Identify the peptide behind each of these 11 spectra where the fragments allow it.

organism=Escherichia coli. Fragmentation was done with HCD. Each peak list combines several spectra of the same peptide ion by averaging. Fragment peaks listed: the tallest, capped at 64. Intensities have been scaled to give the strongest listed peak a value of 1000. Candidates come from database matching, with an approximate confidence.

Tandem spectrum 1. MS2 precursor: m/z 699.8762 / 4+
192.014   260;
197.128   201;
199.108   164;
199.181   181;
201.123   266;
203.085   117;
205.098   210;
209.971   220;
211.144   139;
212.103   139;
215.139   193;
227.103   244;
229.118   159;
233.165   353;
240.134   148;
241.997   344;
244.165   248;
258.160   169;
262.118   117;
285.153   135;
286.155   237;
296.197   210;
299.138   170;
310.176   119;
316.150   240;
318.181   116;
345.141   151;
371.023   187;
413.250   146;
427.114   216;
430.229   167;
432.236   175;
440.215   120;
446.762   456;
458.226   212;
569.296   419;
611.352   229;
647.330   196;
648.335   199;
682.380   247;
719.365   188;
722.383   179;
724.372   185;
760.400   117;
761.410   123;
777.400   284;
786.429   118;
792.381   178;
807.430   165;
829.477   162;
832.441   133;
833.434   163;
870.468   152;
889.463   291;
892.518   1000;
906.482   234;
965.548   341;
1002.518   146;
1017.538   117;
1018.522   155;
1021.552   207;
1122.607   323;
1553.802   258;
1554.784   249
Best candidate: AASDLIFLGVKQPNGYTEPLLHAWR
Confidence in the match: 90%
Calculated monoisotopic mass: 2795.4759 Da
Explained intensity: 38%
Protein match: Malate synthase G (glcB, P37330)
Taxon: Escherichia coli
Order not fixed by the main ion series: A1-D4, I6-Q12, P13-Y16, P19-L20, A23-R25
Peaks accounted for: {"y3": 432.236, "y4": 569.296, "y4++": 285.153, "y5": 682.380, "y7": 892.518, "y7++": 446.762, "y8": 1021.552, "y9": 1122.607, "y13": 1553.802, "y13++": 777.400, "b4": 345.141, "b5": 458.226, "b3-H2O": 212.103, "b5-H2O": 440.215, "b9-H2O": 870.468, "a5": 430.229, "internal SDL": 316.150, "internal FLG": 318.181, "internal GVKQ": 413.250, "y13 isotope": 1554.784}

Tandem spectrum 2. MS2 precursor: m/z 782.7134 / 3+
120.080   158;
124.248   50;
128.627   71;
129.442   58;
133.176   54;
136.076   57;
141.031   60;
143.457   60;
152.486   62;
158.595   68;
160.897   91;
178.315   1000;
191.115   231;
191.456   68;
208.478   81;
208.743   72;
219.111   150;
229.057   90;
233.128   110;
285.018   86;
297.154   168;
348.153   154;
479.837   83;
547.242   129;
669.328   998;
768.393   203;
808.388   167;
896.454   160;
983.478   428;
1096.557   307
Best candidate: AFEQAIM[Oxidation]PAQM[Oxidation]LSQVPYFSR
Confidence in the match: 90%
Calculated monoisotopic mass: 2345.1184 Da
Explained intensity: 57%
Protein match: Protease 3 (ptrA, P05458)
Taxon: Escherichia coli
Order not fixed by the main ion series: A1-F2, Q4-A5, I6-M11, P16-R20
Peaks accounted for: {"y5": 669.328, "y6": 768.393, "y7": 896.454, "y8": 983.478, "y9": 1096.557, "b2": 219.111, "b3": 348.153, "b5": 547.242, "a2": 191.115, "internal PAQ": 297.154, "immonium F": 120.080, "immonium Y": 136.076}

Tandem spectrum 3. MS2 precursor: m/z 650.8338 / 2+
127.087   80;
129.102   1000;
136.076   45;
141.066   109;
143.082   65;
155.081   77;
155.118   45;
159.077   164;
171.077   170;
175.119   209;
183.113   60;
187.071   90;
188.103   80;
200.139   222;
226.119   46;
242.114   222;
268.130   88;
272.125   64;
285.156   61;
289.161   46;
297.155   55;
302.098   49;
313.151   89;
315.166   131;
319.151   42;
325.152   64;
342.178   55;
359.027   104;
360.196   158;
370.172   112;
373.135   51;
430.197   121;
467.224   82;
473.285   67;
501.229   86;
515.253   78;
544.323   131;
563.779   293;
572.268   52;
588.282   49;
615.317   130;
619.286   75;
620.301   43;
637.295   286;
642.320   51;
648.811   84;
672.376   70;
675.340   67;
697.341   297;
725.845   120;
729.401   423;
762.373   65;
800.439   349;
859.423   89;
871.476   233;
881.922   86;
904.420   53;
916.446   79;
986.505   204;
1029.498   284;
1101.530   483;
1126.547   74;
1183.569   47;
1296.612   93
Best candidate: AKDDAAGQAIANR
Confidence in the match: 99%
Calculated monoisotopic mass: 1299.6531 Da
Explained intensity: 49%
Protein match: Flagellin (fliC, P04949)
Taxon: Escherichia coli
Order not fixed by the main ion series: none
Peaks accounted for: {"y1": 175.119, "y2": 289.161, "y3": 360.196, "y4": 473.285, "y5": 544.323, "y6": 672.376, "y7": 729.401, "y8": 800.439, "y9": 871.476, "y10": 986.505, "y11": 1101.530, "y12++": 615.317, "b2": 200.139, "b3": 315.166, "b4": 430.197, "b5": 501.229, "b6": 572.268, "b12": 1126.547, "b12++": 563.779, "b2-NH3": 183.113, "b3-H2O": 297.155, "b8-H2O++": 370.172, "parent-NH3++": 642.320, "internal AA": 143.082, "internal DA-CO": 159.077, "internal DA": 187.071, "internal DDA": 302.098, "internal DDAA": 373.135}

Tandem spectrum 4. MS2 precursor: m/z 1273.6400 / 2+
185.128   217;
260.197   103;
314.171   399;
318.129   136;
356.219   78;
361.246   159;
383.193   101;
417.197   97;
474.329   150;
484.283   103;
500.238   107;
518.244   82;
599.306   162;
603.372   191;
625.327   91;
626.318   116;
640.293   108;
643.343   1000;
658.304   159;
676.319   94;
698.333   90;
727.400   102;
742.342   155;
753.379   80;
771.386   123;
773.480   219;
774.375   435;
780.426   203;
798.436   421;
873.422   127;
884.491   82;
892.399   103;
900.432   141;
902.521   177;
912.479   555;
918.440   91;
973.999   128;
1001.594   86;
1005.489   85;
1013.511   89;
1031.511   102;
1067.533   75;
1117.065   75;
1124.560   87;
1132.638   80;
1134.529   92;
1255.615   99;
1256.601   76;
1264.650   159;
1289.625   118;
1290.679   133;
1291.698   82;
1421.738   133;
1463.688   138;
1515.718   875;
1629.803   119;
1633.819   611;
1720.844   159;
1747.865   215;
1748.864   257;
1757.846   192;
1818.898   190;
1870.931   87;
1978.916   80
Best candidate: ALEVADKAN[Deamidated]PDMSAMVEGIELTLK
Confidence in the match: 99%
Calculated monoisotopic mass: 2545.2655 Da
Explained intensity: 39%
Protein match: Protein GrpE (grpE, P09372)
Taxon: Escherichia coli
Order not fixed by the main ion series: A1-L2, P10-D11, S13-A14, G18-I19, L23-K24
Peaks accounted for: {"y2": 260.197, "y3": 361.246, "y4": 474.329, "y5": 603.372, "y7": 773.480, "y8": 902.521, "y9": 1001.594, "y10": 1132.638, "y12": 1290.679, "y13": 1421.738, "y15": 1633.819, "y16": 1748.864, "y20++": 1067.533, "y21++": 1117.065, "b2": 185.128, "b3": 314.171, "b5": 484.283, "b6": 599.306, "b7": 727.400, "b8": 798.436, "b12": 1256.601, "b8-H2O": 780.426, "parent-H2O++": 1264.650, "internal IEL": 356.219, "y12 isotope": 1291.698}

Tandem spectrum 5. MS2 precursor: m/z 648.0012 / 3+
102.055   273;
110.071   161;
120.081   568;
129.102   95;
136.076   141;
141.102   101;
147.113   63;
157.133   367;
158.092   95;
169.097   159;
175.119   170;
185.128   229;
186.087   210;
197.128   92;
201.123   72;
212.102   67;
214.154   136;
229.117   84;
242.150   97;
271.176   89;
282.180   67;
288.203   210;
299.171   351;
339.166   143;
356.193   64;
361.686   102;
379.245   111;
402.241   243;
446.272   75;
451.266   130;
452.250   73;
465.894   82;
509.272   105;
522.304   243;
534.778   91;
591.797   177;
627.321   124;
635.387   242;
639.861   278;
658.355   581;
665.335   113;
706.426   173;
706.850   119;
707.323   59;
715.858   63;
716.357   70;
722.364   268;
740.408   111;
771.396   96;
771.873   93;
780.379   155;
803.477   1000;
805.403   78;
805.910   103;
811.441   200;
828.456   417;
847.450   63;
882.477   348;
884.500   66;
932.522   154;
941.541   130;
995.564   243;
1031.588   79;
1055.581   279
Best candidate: AIFPN[Deamidated]PDHTLLPGM[Oxidation]FVR
Confidence in the match: 90%
Calculated monoisotopic mass: 1940.9819 Da
Explained intensity: 17%
Protein match: Multidrug efflux pump subunit AcrA (acrA, P0AE06)
Taxon: Escherichia coli
Order not fixed by the main ion series: A1-I2, F3-L11, P12-V16
Peaks accounted for: {"y1": 175.119, "y6": 722.364, "y6++": 361.686, "b2": 185.128, "y1-NH3": 158.092, "a2": 157.133, "immonium H": 110.071, "immonium F": 120.081}

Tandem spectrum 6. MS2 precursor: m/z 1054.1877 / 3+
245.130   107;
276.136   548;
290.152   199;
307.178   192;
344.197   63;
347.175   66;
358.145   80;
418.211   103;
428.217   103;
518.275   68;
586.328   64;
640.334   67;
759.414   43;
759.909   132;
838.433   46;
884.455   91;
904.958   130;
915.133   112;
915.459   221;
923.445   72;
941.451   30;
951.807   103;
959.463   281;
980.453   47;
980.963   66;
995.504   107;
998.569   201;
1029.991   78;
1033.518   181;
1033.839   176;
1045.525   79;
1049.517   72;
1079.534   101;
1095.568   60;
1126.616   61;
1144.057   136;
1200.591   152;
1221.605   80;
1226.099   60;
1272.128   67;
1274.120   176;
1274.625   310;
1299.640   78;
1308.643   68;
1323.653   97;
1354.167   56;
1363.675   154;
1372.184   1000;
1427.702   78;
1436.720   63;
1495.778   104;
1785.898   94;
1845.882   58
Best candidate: AAFQPVFLEVVDESYRHNVPAGSESHFK
Confidence in the match: 90%
Calculated monoisotopic mass: 3159.5414 Da
Explained intensity: 46%
Protein match: DNA-binding transcriptional regulator BolA (bolA, P0ABE2)
Taxon: Escherichia coli
Order not fixed by the main ion series: A1-F3, D12-V19, P20-E24, S25-K28
Peaks accounted for: {"y4": 518.275, "y9": 959.463, "y17++": 980.453, "y18++": 1029.991, "y19++": 1079.534, "y20++": 1144.057, "y21++": 1200.591, "y22++": 1274.120, "y23++": 1323.653, "y24++": 1372.184, "b3": 290.152, "b4": 418.211, "y9-H2O": 941.451, "y24-NH3++": 1363.675, "internal PVF": 344.197, "internal AFQ": 347.175, "internal PVFLE": 586.328, "y17++ isotope": 980.963, "y22++ isotope": 1274.625}

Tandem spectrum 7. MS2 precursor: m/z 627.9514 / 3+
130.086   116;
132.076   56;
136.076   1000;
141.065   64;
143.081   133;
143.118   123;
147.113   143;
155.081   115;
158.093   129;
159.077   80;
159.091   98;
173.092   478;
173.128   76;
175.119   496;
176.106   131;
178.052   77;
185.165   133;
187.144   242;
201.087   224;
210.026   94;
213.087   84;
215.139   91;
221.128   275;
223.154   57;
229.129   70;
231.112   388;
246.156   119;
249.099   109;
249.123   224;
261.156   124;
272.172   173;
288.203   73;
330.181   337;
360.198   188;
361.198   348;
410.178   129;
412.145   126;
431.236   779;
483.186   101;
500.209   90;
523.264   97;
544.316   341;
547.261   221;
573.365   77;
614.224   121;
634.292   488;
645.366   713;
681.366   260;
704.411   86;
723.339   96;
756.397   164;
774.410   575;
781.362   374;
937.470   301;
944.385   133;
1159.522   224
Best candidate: AAGDNAMAN[Deamidated]QYETLANAR
Confidence in the match: 85%
Alternative assignments: AAGDN[Deamidated]AMANQYETLANAR 10%
Calculated monoisotopic mass: 1880.8323 Da
Explained intensity: 48%
Protein match: Periplasmic trehalase (treA, P13482)
Taxon: Escherichia coli
Order not fixed by the main ion series: G3-A6, M7-Q10
Peaks accounted for (first sequence): {"y1": 175.119, "y2": 246.156, "y3": 360.198, "y4": 431.236, "y5": 544.316, "y6": 645.366, "y7": 774.410, "y8": 937.470, "b2": 143.081, "b6": 500.209, "y1-NH3": 158.093, "y2-NH3": 229.129, "y7-H2O": 756.397, "b5-NH3": 412.145, "b6-NH3": 483.186, "b7-NH3": 614.224, "internal TL-CO": 187.144, "internal TL": 215.139, "immonium Y": 136.076}

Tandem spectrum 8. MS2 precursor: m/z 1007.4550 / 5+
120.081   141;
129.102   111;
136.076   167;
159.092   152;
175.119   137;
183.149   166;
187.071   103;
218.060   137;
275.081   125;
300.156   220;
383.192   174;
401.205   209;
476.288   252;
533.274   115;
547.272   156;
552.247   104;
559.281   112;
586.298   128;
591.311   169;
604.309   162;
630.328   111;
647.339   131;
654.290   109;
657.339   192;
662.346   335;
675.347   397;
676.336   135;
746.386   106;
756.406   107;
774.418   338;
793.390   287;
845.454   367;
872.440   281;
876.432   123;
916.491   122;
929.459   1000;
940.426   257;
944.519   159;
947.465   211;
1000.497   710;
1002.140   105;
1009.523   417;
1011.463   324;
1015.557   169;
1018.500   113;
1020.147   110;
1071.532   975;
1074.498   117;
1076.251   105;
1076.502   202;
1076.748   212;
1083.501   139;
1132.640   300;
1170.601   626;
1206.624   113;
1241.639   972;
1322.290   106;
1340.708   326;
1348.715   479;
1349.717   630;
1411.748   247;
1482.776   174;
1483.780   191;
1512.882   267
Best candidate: ADLTGC[Carbamidomethyl]NPGWGC[Carbamidomethyl]EGAINHQLAAYELTHTVTHNQGNYAAM[Oxidation]MADTISR
Confidence in the match: 55%
Peaks accounted for: {"y1": 175.119, "y4": 476.288, "y5": 591.311, "y6": 662.346, "y7": 793.390, "y8": 940.426, "y9": 1011.463, "b2": 187.071, "b3": 300.156, "b4": 401.205, "y8-CH4SO": 876.432, "y9-CH4SO": 947.465, "y10-CH4SO": 1018.500, "b4-H2O": 383.192, "immonium Y": 136.076, "immonium W": 159.092}

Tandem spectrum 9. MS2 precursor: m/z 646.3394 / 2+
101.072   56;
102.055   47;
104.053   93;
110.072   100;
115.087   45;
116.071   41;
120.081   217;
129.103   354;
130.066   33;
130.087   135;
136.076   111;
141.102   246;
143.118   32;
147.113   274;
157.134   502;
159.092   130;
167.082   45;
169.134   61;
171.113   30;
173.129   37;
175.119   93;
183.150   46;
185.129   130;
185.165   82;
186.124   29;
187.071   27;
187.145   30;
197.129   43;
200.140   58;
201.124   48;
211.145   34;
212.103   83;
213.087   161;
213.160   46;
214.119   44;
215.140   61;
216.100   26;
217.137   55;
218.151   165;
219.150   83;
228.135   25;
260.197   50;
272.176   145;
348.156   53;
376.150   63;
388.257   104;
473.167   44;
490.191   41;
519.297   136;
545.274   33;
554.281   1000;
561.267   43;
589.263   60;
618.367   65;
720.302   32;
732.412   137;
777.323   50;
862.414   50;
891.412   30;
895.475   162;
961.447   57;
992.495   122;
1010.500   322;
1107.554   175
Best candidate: AIPN[Deamidated]YNVMGLAK
Confidence in the match: 99%
Calculated monoisotopic mass: 1290.6642 Da
Explained intensity: 66%
Protein match: Enoyl-[acyl-carrier-protein] reductase [NADH] FabI (fabI, P0AEK4)
Taxon: Escherichia coli
Order not fixed by the main ion series: A1-I2
Peaks accounted for: {"y1": 147.113, "y2": 218.151, "y4": 388.257, "y5": 519.297, "y6": 618.367, "y7": 732.412, "y8": 895.475, "y9": 1010.500, "y10": 1107.554, "y10++": 554.281, "b2": 185.129, "b9": 961.447, "y1-H2O": 129.103, "y1-NH3": 130.087, "y2-H2O": 200.140, "y2-NH3": 201.124, "a2": 157.134, "internal GL-CO": 143.118, "internal GL": 171.113, "internal IP-CO": 183.150, "internal NV-CO": 186.124, "internal IP": 211.145, "internal PN[Deamidated]": 213.087, "internal NV": 214.119, "internal PN[Deamidated]Y": 376.150, "internal PN[Deamidated]YN": 490.191, "internal PN[Deamidated]YNV": 589.263, "internal PN[Deamidated]YNVM": 720.302, "immonium M": 104.053, "immonium Y": 136.076}

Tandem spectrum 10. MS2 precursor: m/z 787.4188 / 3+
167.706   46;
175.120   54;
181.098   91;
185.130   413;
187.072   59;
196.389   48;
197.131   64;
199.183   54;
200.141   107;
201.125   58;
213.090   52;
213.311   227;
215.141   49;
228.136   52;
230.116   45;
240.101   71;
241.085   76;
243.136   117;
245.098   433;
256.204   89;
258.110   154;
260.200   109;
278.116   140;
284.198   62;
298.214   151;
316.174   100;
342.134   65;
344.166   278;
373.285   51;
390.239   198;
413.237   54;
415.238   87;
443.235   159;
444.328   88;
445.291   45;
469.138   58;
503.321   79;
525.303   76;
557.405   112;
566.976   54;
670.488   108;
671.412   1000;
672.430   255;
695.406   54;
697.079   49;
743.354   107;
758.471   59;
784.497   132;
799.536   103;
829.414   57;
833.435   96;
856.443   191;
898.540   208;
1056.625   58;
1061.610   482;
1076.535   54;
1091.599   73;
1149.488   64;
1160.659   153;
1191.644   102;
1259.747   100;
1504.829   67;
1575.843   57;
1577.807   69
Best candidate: AIIDSADGLPM[Oxidation]VVYN[Deamidated]IPALSGVK
Confidence in the match: 90%
Calculated monoisotopic mass: 2359.2345 Da
Explained intensity: 36%
Protein match: N-acetylneuraminate lyase (nanA, P0A6L4)
Taxon: Escherichia coli
Order not fixed by the main ion series: A1-I2, S5-G8, P10-N15, P17-A18, S20-K23
Peaks accounted for: {"y4": 390.239, "y5": 503.321, "y7": 671.412, "y8": 784.497, "y14": 1504.829, "b2": 185.130, "b3": 298.214, "b4": 413.237, "b8": 743.354, "b9": 856.443, "internal PM[Oxidation]V": 344.166, "internal PM[Oxidation]VV": 443.235, "internal PALSGV": 525.303}

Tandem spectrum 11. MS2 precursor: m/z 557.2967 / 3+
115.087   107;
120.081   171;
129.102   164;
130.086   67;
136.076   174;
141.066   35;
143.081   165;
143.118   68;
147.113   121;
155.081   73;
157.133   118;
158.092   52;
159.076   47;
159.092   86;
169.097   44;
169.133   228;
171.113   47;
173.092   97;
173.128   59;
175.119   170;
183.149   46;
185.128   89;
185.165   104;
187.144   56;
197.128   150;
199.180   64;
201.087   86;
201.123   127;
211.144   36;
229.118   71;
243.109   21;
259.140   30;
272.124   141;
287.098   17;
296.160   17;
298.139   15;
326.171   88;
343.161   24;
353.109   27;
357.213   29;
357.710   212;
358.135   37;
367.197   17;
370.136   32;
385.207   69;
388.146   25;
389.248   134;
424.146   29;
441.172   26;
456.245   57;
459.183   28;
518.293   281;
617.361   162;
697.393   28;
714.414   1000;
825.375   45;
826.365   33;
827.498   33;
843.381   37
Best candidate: AAELAGNDTIPVEITR
Confidence in the match: 99%
Calculated monoisotopic mass: 1668.8683 Da
Explained intensity: 72%
Protein match: Protein HemY (hemY, P0ACB7)
Taxon: Escherichia coli
Order not fixed by the main ion series: G6-T9, I14-T15
Peaks accounted for: {"y1": 175.119, "y3": 389.248, "y4": 518.293, "y5": 617.361, "y6": 714.414, "y6++": 357.710, "y7": 827.498, "b2": 143.081, "b3": 272.124, "b4": 385.207, "b5": 456.245, "b9": 843.381, "y1-NH3": 158.092, "y2-NH3": 259.140, "y6-NH3": 697.393, "b4-H2O": 367.197, "b9-H2O": 825.375, "b9-NH3": 826.365, "a2": 115.087, "a4": 357.213, "internal LA-CO": 157.133, "internal PV-CO": 169.133, "internal AE-CO": 173.092, "internal IP-CO": 183.149, "internal LA": 185.128, "internal PV": 197.128, "internal AE": 201.087, "internal VE-CO": 201.123, "internal IP": 211.144, "internal VE": 229.118, "internal AGN": 243.109, "internal GND": 287.098, "internal PVE": 326.171, "internal AGND": 358.135, "internal GNDT": 388.146}